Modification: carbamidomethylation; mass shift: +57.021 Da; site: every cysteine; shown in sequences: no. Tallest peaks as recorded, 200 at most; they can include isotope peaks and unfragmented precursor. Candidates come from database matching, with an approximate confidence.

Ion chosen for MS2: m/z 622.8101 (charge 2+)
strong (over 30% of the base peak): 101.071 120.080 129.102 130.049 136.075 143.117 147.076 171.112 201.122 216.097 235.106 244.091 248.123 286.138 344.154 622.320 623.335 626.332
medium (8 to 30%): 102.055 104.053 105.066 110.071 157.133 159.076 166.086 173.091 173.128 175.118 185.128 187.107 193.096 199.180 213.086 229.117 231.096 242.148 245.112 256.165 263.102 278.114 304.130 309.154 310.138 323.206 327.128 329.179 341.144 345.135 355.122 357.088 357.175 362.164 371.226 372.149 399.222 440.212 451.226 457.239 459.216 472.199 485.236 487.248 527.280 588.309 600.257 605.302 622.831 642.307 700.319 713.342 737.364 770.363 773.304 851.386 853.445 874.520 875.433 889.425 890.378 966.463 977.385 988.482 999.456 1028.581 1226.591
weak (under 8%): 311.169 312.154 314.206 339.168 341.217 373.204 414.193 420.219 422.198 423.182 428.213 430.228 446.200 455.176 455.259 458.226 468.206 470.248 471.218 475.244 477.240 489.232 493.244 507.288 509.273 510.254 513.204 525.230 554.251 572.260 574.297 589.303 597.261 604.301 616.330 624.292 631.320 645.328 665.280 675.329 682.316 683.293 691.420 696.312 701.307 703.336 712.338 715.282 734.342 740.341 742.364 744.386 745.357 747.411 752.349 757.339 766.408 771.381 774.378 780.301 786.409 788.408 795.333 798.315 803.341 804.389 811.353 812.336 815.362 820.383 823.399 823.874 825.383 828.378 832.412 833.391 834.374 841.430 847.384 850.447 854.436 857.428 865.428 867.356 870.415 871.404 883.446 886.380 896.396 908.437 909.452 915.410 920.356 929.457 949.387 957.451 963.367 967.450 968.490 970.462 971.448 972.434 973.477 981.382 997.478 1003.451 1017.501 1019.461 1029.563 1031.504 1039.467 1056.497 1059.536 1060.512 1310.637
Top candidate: AVDLQDQINTQ
Confidence: confident
Formula: C51H85N15O21
Calculated monoisotopic mass: 1243.6044 Da
Precursor error: +1.0 ppm
Protein: Apolipoprotein A-IV (Apoa4, P06728)
Location: 139-149
Species: Mus musculus
Neutral mass: 1243.606 Da
Order not fixed by the main ion series: A1-V2
Fragment matches: 147.076 is y1; 248.123 is y2; 362.164 is y3; 475.244 is y4; 171.112 is b2; 286.138 is b3; 399.222 is b4; 527.280 is b5; 642.307 is b6; 770.363 is b7; 883.446 is b8; 130.049 is y1-NH3; 231.096 is y2-NH3; 344.154 is y3-H2O; 345.135 is y3-NH3; 457.239 is y4-H2O; 458.226 is y4-NH3; 700.319 is y6-H2O; 701.307 is y6-NH3; 828.378 is y7-H2O; 1056.497 is y9-H2O; 509.273 is b5-H2O; 510.254 is b5-NH3; 752.349 is b7-H2O; 143.117 is a2; 371.226 is a4; 742.364 is a7; 311.169 is internal-INT-H2O; 329.179 is internal-INT; 357.175 is internal-DLQ; 372.149 is internal-QDQ; 471.218 is internal-DQIN; 472.199 is internal-DLQD; 485.236 is internal-LQDQ; 101.071 is immonium Q

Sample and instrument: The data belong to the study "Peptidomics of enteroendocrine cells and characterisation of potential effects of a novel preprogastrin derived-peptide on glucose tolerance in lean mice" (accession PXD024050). Sample species: Mus musculus. These are peptides measured without any protease digest. The measurements were made on Q Exactive.